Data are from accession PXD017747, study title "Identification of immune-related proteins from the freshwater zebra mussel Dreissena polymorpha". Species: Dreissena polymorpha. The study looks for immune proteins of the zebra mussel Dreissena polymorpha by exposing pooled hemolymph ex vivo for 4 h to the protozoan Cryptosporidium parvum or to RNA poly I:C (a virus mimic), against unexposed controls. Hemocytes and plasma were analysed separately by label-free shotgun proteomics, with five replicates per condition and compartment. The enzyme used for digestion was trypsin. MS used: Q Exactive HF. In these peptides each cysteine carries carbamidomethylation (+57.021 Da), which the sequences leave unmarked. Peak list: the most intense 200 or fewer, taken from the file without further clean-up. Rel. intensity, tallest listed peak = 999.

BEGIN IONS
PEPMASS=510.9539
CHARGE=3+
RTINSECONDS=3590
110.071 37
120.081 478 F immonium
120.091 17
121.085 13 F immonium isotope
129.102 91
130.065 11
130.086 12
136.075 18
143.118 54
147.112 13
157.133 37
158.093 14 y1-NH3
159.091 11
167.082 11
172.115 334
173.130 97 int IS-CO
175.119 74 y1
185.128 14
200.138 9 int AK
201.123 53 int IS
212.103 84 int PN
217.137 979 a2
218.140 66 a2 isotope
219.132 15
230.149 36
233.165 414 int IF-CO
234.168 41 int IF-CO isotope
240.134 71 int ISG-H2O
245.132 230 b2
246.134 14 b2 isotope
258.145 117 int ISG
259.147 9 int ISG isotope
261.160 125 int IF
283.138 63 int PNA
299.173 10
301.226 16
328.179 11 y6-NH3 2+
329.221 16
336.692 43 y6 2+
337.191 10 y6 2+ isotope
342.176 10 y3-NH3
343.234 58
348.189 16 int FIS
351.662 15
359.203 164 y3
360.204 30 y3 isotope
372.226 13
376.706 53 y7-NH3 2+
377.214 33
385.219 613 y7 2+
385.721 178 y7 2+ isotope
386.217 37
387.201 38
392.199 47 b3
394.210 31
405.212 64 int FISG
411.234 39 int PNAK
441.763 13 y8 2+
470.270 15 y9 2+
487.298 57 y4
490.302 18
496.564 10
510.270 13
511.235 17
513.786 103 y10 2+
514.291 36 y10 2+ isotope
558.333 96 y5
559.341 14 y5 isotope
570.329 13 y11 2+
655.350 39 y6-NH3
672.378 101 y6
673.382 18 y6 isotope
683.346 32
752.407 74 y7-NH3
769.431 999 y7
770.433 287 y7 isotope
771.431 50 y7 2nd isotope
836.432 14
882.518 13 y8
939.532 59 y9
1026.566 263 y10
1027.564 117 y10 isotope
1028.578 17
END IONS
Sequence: MIFISGIPNAKPSR 99%
Cleavages seen: 11 of 13
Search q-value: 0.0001
Protein: Galectin (DPMN_130760, A0A9D4H5P5)
Protein positions: 185-198
Species: Dreissena polymorpha